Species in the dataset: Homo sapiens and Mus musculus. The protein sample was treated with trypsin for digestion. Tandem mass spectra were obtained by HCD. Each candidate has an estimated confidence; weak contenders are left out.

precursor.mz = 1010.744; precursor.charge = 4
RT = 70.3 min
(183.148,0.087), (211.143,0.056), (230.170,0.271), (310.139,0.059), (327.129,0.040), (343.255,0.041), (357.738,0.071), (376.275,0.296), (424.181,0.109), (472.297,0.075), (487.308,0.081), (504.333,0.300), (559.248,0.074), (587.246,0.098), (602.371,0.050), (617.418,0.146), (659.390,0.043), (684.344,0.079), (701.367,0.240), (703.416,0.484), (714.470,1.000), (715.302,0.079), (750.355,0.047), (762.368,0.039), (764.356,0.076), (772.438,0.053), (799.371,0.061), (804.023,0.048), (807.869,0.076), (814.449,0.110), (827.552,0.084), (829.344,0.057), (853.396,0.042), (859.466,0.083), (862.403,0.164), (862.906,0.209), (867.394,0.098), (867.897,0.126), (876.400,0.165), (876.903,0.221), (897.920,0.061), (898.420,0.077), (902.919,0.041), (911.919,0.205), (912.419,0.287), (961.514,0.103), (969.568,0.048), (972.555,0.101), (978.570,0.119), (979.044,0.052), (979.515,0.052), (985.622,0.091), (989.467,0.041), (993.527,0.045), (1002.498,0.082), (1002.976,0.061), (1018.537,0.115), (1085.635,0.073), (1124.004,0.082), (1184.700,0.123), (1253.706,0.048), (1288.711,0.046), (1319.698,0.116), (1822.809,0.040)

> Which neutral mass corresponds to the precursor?
Computed: 4038.947 Da. Method: (m/z − 1.00728) × 4.

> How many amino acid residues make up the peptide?
It contains 32 residues.

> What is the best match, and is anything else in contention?
1. [TMT6plex]-LENDLFGPHDC[Carbamidomethyl]SHAPPDNYQNTSTDGTLPLQK[TMT6plex], confident, 99%

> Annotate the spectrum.
183.148 [int LP-28] | 211.143 [int LP] | 230.170 [tag ion] | 310.139 [int PPD] | 327.129 [int PDN] | 343.255 [b1] | 357.738 [y4^2+] | 376.275 [y1] | 424.181 [int PPDN] | 472.297 [b2] | 487.308 [y2-17] | 504.333 [y2] | 587.246 [int PPDNY] | 617.418 [y3] | 684.344 [b10^2+] | 701.367 [b4] | 714.470 [y4] | 715.302 [int PPDNYQ] | 764.356 [b11^2+] | 807.869 [b12^2+] | 814.449 [b5] | 827.552 [y5] | 867.394 [b13-18^2+] | 867.897 [b13-17^2+] | 876.400 [b13^2+] | 876.903 [b13^2+ M+1] | 902.919 [b14-18^2+] | 911.919 [b14^2+] | 912.419 [b14^2+ M+1] | 961.514 [b6] | 985.622 [y7] | 1018.537 [b7]

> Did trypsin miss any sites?
No site was missed.